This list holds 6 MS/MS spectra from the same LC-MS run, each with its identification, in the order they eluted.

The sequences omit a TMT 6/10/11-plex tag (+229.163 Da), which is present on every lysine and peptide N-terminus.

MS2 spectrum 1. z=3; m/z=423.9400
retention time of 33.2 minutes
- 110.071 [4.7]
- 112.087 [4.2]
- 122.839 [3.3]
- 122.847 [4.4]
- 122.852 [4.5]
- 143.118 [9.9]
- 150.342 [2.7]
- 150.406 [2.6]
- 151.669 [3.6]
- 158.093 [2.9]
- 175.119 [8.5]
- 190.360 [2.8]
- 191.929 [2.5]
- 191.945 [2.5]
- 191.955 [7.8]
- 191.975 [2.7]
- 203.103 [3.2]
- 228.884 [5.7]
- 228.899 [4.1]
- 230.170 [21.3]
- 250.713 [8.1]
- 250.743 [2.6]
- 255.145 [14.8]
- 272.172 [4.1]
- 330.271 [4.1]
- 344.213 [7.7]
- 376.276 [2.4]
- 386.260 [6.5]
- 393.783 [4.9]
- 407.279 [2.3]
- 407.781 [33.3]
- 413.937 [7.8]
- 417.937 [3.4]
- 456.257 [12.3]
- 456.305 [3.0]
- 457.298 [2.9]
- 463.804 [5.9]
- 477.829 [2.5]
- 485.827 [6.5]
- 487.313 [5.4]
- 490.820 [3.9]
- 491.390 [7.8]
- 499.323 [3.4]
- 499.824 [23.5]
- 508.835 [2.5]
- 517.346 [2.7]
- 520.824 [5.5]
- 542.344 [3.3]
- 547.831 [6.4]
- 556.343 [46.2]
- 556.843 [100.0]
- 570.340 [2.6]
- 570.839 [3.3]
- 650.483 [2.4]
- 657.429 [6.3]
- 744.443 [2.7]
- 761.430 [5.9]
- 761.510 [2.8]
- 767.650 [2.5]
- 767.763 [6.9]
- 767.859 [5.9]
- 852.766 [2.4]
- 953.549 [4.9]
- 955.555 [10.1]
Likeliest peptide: NLKPSPR (99%)
Chemical formula: C51[13C]8H102N14[15N]2O14
Explained peaks:
407.781	b3++
499.824	b5++
230.170	cleaved tag
255.145	y2-NH3
456.257	y4
175.119	y1
344.213	b1
463.804	y6++
112.087	R-NH3 immonium
272.172	y2
490.820	b5-H2O++
417.937	precursor-H2O+++
456.305	b4++
457.298	b2
158.093	y1-NH3

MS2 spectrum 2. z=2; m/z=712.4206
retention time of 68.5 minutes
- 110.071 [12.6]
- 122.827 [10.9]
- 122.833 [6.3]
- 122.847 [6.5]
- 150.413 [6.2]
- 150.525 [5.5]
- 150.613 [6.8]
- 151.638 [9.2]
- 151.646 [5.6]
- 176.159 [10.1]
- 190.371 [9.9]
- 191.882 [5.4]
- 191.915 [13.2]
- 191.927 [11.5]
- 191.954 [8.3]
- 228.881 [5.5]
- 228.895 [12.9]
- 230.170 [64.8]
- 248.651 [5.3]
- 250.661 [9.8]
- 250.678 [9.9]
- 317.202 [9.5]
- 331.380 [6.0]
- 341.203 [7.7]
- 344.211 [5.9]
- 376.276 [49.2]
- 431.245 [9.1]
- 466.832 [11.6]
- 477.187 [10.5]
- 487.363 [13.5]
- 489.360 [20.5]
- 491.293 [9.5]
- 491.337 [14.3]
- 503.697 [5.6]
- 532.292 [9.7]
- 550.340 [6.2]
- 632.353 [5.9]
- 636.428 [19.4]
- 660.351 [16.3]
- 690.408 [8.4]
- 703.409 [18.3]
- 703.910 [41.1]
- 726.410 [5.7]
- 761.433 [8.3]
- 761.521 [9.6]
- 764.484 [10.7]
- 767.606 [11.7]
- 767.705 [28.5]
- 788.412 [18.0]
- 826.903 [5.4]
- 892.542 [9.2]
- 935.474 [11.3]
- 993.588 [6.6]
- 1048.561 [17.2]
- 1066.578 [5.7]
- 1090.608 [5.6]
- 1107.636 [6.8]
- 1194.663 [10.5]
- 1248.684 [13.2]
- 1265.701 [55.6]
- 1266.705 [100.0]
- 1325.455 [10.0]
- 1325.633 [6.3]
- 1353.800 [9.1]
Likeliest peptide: SNTQQFLK (99%)
Chemical formula: C58[13C]8H108N14[15N]2O18
Explained peaks:
230.170	cleaved tag
376.276	y1
703.910	precursor-NH3++
489.360	y2
636.428	y3
703.409	precursor-H2O++
788.412	b5
1048.561	b7
660.351	b4
935.474	b6
764.484	y4
532.292	b3
317.202	b1
892.542	y5
431.245	b2
1107.636	y7
993.588	y6
632.353	a4
1090.608	y7-NH3

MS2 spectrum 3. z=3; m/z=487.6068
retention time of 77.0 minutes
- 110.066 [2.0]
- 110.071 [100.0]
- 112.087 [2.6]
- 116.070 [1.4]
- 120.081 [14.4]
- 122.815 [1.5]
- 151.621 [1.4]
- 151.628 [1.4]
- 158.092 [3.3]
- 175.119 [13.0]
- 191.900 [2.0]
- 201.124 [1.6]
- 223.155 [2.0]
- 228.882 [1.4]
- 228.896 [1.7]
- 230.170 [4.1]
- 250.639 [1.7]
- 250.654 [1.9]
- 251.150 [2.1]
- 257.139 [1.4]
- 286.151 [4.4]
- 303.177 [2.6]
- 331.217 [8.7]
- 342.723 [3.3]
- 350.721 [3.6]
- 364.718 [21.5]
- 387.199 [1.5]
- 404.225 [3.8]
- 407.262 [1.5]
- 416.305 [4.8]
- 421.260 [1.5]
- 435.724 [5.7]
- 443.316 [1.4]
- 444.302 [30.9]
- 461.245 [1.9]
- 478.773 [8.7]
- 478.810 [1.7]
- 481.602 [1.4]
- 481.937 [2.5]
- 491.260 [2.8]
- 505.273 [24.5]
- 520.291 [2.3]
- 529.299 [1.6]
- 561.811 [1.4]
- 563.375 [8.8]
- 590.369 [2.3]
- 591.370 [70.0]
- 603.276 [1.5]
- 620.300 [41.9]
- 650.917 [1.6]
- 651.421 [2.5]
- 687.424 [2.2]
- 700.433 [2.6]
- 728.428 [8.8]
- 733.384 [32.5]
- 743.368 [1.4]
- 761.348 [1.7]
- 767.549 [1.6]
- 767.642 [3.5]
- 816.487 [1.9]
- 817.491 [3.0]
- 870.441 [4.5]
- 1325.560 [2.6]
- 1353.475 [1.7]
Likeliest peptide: TIFHLDTTQR (99%)
Chemical formula: C62[13C]4H106N17[15N]O19
Explained peaks:
110.071	H immonium
591.370	b3
620.300	y5
733.384	y6
444.302	b2
505.273	y4
364.718	b4++
120.081	F immonium
175.119	y1
728.428	b4
563.375	a3
331.217	b1
478.773	b6++
435.724	y7++
416.305	a2
870.441	y7
286.151	y2-NH3
230.170	cleaved tag
404.225	y3
158.092	y1-NH3
303.177	y2
700.433	a4
112.087	R-NH3 immonium
520.291	b7-H2O++
251.150	internal-HL
223.155	internal-HL-CO
529.299	b7++
603.276	y5-NH3
421.260	b5++
387.199	y3-NH3
481.602	precursor-H2O+++

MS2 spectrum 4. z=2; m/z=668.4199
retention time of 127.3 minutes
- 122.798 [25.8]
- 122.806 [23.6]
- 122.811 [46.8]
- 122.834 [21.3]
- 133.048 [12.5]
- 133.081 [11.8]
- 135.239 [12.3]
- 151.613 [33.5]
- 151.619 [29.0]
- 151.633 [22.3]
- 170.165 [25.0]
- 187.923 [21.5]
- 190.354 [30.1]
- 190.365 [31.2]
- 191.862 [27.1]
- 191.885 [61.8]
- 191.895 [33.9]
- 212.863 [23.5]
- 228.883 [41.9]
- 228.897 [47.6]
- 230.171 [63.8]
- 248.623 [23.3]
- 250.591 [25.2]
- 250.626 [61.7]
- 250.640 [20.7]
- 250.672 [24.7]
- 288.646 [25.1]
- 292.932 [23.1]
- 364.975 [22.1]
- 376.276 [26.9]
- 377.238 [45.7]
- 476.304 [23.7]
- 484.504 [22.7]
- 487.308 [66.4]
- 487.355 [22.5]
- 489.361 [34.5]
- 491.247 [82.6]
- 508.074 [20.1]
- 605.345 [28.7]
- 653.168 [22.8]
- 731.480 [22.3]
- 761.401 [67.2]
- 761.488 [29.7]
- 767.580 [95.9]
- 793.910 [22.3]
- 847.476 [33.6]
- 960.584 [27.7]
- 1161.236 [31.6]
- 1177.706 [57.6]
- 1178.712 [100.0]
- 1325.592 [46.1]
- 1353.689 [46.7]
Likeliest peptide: FVELELK (90%)
Chemical formula: C58[13C]8H108N10[15N]2O16; Protein match: DNA-binding response regulator (BWR10_08155, A0A0D6UEB0)
Explained peaks:
230.171	cleaved tag
377.238	b1
489.361	y2
847.476	b5
605.345	b3
376.276	y1
476.304	b2
731.480	y4

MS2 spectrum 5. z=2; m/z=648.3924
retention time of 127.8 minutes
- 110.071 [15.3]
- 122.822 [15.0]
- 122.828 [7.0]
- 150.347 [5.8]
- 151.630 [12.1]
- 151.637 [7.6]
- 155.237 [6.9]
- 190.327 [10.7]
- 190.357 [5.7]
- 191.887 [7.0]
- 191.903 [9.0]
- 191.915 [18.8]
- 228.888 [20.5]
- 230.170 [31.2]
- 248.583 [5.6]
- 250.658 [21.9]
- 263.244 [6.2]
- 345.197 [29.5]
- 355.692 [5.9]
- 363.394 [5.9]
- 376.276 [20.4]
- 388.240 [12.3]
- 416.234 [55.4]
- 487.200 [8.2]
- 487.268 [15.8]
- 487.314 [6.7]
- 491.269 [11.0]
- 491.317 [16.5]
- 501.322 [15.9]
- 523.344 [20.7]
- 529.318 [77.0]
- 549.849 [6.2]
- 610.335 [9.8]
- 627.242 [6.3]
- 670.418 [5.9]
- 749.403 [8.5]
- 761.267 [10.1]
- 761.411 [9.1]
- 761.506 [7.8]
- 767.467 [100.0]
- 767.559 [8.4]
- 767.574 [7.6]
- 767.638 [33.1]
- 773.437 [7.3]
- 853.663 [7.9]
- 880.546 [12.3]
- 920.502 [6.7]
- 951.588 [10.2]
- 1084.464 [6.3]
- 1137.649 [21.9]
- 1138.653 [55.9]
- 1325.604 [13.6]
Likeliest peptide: DALPFFK (99%)
Chemical formula: C58[13C]8H100N10[15N]2O14; Protein match: UvrABC system protein A (uvrA, A0AAX0K4M9)
Explained peaks:
767.467	y4
529.318	b3
416.234	b2
230.170	cleaved tag
345.197	b1
523.344	y2
376.276	y1
501.322	a3
880.546	y5
388.240	a2
951.588	y6
773.437	b5
920.502	b6
670.418	y3

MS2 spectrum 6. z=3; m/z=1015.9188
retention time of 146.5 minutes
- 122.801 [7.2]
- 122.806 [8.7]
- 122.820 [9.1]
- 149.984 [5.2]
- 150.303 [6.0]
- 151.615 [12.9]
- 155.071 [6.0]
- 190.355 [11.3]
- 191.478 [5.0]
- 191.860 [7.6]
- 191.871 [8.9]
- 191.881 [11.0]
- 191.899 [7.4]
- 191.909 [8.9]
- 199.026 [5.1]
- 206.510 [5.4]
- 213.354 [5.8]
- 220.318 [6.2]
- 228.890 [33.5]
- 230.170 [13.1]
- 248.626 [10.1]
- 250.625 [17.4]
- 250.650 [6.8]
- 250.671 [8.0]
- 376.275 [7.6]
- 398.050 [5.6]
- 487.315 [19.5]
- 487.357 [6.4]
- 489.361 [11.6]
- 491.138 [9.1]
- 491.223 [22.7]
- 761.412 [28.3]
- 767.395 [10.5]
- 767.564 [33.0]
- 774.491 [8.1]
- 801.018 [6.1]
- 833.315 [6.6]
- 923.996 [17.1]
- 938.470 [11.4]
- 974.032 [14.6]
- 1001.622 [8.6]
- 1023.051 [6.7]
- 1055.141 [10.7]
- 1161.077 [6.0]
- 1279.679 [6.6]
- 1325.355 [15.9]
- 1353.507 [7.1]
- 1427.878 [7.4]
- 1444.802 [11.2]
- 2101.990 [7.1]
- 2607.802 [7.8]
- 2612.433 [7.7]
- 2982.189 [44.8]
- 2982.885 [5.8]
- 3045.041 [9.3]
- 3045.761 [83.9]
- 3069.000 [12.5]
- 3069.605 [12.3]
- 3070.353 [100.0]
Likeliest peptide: YVDTTEPEKPIDVVQVVADIK (90%)
Chemical formula: C130[13C]12H232N27[15N]3O42; Protein match: site-specific DNA-methyltransferase (adenine-specific) (BWR10_10020, A0AAX0JZ31)
Explained peaks:
761.412	b9++
923.996	b12++
230.170	cleaved tag
489.361	y2
938.470	b6
1001.622	y7
774.491	y5
376.275	y1
1427.878	y11
1023.051	b14++

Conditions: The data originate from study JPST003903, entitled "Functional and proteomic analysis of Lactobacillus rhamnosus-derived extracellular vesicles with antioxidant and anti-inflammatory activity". Taxon: Lacticaseibacillus rhamnosus. The sample: strain: BS-Pro-8 (KCTC 15876BP); material: bacterial vesicles (extracellular vesicles and cell-derived vesicles, pooled); method: TMT 6-plex, nano-LC C18, Orbitrap Exploris 480; tmt channels: extracellular vesicles and cell-derived vesicles. The protease used was trypsin. Ion dissociation was performed by HCD.